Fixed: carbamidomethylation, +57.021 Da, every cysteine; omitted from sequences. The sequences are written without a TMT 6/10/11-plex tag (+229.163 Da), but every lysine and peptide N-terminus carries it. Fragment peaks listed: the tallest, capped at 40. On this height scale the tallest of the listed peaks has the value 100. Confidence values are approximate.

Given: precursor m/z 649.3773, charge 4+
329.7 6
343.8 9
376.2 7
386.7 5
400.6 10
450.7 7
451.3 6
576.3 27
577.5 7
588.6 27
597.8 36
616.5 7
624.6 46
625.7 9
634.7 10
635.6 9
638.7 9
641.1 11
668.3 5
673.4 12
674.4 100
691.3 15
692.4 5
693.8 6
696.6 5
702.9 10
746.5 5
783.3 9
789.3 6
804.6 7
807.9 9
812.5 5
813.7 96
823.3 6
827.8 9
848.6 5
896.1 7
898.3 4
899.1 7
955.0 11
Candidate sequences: no peptide assigned

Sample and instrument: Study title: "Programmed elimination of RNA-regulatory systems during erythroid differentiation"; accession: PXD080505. The study covers Homo sapiens and Mus musculus. Sample conditions: material: sorted blood reticulocytes; method: TMT multiplexed, SPS-MS3 with FAIMS; fraction: BPRP fraction 02. The protease used was trypsin. Fragmentation was carried out by CID. Fragment tolerance: 0.5 m/z.